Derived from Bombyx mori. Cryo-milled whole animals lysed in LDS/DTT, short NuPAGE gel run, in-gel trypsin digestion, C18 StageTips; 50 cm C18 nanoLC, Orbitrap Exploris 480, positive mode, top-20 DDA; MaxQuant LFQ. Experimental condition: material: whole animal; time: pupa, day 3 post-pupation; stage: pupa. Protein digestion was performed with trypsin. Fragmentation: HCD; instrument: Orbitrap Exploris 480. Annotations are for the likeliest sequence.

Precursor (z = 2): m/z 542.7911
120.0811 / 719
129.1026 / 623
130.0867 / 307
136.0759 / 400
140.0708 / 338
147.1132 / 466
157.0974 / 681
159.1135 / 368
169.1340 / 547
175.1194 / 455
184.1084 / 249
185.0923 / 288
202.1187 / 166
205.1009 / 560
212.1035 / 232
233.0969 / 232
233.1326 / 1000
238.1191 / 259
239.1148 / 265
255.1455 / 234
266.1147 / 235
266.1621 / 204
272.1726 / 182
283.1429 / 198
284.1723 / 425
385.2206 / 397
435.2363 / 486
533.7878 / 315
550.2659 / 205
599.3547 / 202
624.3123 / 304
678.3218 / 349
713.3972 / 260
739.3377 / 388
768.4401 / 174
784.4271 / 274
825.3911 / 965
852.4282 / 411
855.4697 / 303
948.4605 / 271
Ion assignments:
* 147.1132 = y1 +K
* 284.1723 = y2 +H
* 385.2206 = y3 +T
* 599.3547 = y5 +TI
* 713.3972 = y6 +N
* 784.4271 = y7 +A
* 855.4697 = y8 +A
* 129.1026 = y1-H2O
* 130.0867 = y1-NH3
* 266.1621 = y2-H2O
* 212.1035 = b2-H2O
* 283.1429 = b3-H2O
* 202.1187 = a2
* 533.7878 = p-H2O++
Peptide call: QTAANTITHK (confidence 0.99)
Mods: none
Elemental formula: C45H77N15O16
Monoisotopic mass: 1083.5673 Da
Backbone bonds with an ion: 7 of 9
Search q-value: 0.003
Residues the ladder does not order: Q1-T2, T6-I7